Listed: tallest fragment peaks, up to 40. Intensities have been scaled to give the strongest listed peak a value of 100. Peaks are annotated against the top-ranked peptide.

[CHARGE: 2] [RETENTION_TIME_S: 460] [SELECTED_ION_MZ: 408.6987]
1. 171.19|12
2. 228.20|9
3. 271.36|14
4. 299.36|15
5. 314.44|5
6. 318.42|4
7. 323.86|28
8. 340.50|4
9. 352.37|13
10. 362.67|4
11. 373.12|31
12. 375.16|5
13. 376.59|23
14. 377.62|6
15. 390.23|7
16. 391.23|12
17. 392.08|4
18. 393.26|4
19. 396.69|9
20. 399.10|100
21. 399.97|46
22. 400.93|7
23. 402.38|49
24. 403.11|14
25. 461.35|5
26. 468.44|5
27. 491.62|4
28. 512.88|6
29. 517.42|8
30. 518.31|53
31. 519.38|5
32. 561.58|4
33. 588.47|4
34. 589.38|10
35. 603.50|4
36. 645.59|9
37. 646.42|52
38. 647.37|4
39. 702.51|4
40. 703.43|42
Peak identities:
- b2, 171.19
- b3, 228.20
- b4, 299.36
- y6^2, 323.86
- y7^2, 352.37
- y3, 461.35
- y4, 518.31
- y4+i, 519.38
- y5, 589.38
- y6, 646.42
- y6+i, 647.37
- y7, 703.43
Best candidate: LGGAGM(ox)ER(+10)
Confidence in the match: 0.99
Modifications: oxidation on M6 and a heavy SILAC label on R8; Elemental formula: C25[13C]6H55N7[15N]4O12S; Explained intensity: 39%; Backbone bonds with an ion: 5 of 7; From protein: Heterogeneous nuclear ribonucleoprotein M (HNRNPM, P52272); Protein positions: 411-418; Measured neutral mass: 815.383 Da; Order taken from the database: M6-R8

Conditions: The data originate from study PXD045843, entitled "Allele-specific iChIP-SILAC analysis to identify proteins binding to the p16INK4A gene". Sample: Homo sapiens. Sample conditions: strain: HCT116; material: cells; treatment: anti-FLAG immunoprecipitation (iChIP of p16INK4A locus). Proteins were digested with trypsin. Precursors were fragmented using CID; instrument: LTQ Orbitrap Velos. Fragment tolerance: 0.5 m/z.